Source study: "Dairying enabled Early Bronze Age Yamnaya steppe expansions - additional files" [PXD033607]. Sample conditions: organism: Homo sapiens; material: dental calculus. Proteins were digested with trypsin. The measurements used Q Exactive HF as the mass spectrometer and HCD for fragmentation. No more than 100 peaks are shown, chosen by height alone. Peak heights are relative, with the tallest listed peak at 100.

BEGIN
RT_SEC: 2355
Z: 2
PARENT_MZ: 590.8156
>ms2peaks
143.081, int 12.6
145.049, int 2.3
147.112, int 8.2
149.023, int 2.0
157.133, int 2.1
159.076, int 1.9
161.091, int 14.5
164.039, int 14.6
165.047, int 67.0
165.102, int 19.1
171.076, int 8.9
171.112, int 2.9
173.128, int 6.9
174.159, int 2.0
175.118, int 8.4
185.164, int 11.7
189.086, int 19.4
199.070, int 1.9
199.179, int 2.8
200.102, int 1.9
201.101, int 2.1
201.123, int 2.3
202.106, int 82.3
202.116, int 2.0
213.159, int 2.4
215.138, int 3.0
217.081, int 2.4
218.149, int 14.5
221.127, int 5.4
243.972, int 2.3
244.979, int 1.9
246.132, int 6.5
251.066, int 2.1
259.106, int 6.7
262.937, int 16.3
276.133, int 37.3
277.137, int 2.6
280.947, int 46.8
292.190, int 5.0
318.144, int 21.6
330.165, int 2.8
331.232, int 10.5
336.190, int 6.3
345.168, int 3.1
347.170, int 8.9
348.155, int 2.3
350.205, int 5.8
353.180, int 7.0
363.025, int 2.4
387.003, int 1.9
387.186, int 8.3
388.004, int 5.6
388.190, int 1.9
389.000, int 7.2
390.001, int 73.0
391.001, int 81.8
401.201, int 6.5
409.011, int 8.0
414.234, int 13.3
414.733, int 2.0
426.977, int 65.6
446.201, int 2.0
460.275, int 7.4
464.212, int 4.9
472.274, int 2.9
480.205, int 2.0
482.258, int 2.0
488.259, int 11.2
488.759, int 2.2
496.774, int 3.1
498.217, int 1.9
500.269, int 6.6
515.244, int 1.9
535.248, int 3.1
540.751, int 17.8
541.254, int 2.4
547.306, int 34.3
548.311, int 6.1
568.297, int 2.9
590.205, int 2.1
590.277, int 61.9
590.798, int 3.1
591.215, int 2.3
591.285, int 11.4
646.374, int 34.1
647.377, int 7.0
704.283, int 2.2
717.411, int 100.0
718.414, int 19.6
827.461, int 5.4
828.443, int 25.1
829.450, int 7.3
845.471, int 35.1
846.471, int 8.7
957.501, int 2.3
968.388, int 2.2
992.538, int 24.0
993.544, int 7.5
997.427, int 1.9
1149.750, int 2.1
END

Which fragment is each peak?
147.112 = y(1), 218.149 = y(2), 331.232 = y(3), 460.275 = y(4), 547.306 = y(5), 646.374 = y(6), 717.411 = y(7), 845.471 = y(8), 992.538 = y(9), 496.774 = y(9) 2+, 189.086 = b(2), 464.212 = b(4), 535.248 = b(5), 201.123 = y(2)-NH3, 350.205 = y(7)-H2O 2+, 827.461 = y(8)-H2O, 828.443 = y(8)-NH3, 414.234 = y(8)-H2O 2+, 488.259 = y(9)-NH3 2+, 171.076 = b(2)-H2O, 318.144 = b(3)-H2O, 446.201 = b(4)-H2O, 161.091 = a(2), 330.165 = SQ[Deamidated]I internal, 347.170 = FQA internal, 387.186 = AVSQ[Deamidated] internal, 401.201 = SQ[Deamidated]IA internal, 388.190 = AVSQ[Deamidated] internal iso1, 414.733 = y(8)-H2O 2+ iso1, 488.759 = y(9)-NH3 2+ iso1, 548.311 = y(5) iso1, 647.377 = y(6) iso1, 718.414 = y(7) iso1, 829.450 = y(8)-NH3 iso1, 846.471 = y(8) iso1, 993.544 = y(9) iso1

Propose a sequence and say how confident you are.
{"STFQAVSQ[Deamidated]IAK": 0.99}

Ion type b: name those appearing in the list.
b2, b4 and b5.

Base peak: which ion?
m/z 717.411 is labelled y(7), which refers to the last 7 residues (AVSQIAK), charge 1+.

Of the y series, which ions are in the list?
y1, y2, y3, y4, y5, y6, y7, y8 and y9.

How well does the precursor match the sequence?
Since the calculated m/z is 590.8141, the error works out to +2.6 ppm.